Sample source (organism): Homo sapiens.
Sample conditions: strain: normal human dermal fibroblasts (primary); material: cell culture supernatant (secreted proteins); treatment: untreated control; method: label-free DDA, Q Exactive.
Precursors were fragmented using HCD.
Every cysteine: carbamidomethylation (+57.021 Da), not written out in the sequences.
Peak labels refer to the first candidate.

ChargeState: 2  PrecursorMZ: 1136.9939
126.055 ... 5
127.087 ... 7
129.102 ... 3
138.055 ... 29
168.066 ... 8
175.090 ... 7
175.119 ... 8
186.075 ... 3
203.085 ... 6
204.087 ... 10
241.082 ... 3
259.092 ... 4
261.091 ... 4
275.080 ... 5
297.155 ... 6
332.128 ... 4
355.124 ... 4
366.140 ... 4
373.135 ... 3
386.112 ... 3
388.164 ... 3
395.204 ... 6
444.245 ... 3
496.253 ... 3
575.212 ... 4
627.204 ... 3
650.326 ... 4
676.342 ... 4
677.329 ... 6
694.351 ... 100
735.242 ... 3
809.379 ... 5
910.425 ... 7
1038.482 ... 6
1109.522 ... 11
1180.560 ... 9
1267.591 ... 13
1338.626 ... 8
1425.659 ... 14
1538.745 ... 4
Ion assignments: 175.119: y(1)+, 395.204: y(3)+, 496.253: y(4)+, 694.351: y(6)+, 809.379: y(7)+, 910.425: y(8)+, 1038.482: y(9)+, 1109.522: y(10)+, 1180.560: y(11)+, 1267.591: y(12)+, 1338.626: y(13)+, 1425.659: y(14)+, 1538.745: y(15)+, 203.085: b(2)+, 332.128: b(3)+, 575.212: b(5)+, 735.242: b(6)+, 676.342: y(6)-H2O+, 677.329: y(6)-NH3+, 175.090: a(2)+, 241.082: internal-EE-H2O, 259.092: internal-EE, 261.091: internal-ME, 275.080: internal-NC, 355.124: internal-EEN-H2O, 373.135: internal-EEN, 388.164: internal-NCL
Interpretation: AMEENCLSASAAQTDPTTGYR
Estimated confidence: very strong
Calculated monoisotopic mass: 2271.9736 Da
Precursor mass error: -0.2 ppm
Intensity explained: 74%
Protein: Lysyl oxidase homolog 2 (LOXL2, Q9Y4K0)
Protein positions: 574-594
Protein's organism: Homo sapiens
Residues the ladder does not order: A1-M2, E4-N5, P16-T17, G19-Y20